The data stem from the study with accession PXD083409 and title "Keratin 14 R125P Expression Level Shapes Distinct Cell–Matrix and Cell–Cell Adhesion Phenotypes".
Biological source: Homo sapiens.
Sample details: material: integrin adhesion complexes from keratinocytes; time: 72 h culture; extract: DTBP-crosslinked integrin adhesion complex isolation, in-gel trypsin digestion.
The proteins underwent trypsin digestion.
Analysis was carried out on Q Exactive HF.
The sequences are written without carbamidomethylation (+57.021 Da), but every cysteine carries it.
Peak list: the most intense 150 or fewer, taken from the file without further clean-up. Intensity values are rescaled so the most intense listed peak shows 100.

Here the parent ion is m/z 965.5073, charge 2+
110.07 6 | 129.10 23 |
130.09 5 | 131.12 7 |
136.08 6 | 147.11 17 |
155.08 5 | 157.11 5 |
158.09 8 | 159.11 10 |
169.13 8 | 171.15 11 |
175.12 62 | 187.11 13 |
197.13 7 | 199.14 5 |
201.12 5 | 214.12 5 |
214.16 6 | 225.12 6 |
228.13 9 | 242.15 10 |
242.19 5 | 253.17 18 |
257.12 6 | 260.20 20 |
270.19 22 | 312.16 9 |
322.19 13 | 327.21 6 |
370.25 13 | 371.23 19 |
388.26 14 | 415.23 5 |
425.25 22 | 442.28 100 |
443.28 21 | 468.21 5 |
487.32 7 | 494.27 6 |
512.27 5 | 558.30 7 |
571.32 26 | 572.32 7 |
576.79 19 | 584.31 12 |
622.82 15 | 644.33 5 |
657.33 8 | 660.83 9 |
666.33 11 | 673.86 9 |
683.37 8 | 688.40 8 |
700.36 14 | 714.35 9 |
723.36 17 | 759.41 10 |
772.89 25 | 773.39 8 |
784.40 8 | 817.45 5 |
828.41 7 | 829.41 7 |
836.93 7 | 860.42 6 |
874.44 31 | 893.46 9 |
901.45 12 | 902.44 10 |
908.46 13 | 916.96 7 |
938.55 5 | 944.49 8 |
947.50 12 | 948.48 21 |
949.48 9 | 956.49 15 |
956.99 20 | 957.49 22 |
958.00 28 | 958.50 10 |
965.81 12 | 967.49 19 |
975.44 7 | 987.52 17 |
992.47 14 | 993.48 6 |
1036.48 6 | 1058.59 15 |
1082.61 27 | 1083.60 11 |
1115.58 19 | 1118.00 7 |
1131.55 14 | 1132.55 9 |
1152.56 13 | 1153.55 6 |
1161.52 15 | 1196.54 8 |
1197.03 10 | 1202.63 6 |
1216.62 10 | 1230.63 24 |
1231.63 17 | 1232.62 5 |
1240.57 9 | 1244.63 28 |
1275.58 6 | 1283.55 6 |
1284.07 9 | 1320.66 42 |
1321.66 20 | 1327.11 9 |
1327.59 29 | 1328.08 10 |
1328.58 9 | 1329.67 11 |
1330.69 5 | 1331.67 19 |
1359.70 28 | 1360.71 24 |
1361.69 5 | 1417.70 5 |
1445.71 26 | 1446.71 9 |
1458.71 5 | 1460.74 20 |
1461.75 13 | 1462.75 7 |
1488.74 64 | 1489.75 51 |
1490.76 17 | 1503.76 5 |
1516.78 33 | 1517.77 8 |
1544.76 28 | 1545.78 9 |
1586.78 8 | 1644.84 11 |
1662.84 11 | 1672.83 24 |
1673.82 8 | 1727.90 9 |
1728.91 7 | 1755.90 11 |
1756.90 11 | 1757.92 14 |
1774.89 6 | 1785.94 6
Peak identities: y1 +R 175.12 | y4 +PGL 442.28 | y5 +E 571.32 | y6 +E 700.36 | y7 +E 829.41 | y8 +Y 992.47 | y11^2 +VVR 673.86 | b2 +VV 199.14 | b3 +Q 327.21 | b5 +QE 584.31 | b6 +V 683.37 | b8 +VR 938.55 | b11 +YEE 1359.70 | b12 +E 1488.74 | b15 +PGL 1755.90 | y1-H2O 157.11 | y1-NH3 158.09 | y2-H2O 270.19 | y4-NH3 425.25 | y8-NH3 975.44 | y9-NH3 1131.55 | y11-NH3 1329.67 | y12-NH3 1458.71 | y13-NH3 1586.78 | b13-H2O^2 784.40 | a2 171.15 | a12 1460.74 | a15 1727.90 | p-H2O^2 956.49 | p-NH3^2 956.99 | Imm-Y 136.08 | y4 13C 443.28 | p-NH3^2 13C 957.49 | y8 13C 993.48 | y9-NH3 13C 1132.55 | b11 13C 1360.71 | a12 13C 1461.75 | a12 13C2 1462.75 | b12 13C 1489.75 | b12 13C2 1490.76 | a15 13C 1728.91 | b15 13C 1756.90
Candidate peptides:
  VVQQEVVRYEEEPGLR 99%
Modified residues: none
Elemental formula: C84H136N24O28
Precursor mass error: +2.3 ppm
Backbone bonds with an ion: 10 of 15
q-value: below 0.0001
Protein's organism: Homo sapiens
Measured neutral mass: 1929.000 Da
Residues the ladder does not order: Q4-E5, V7-R8, P13-L15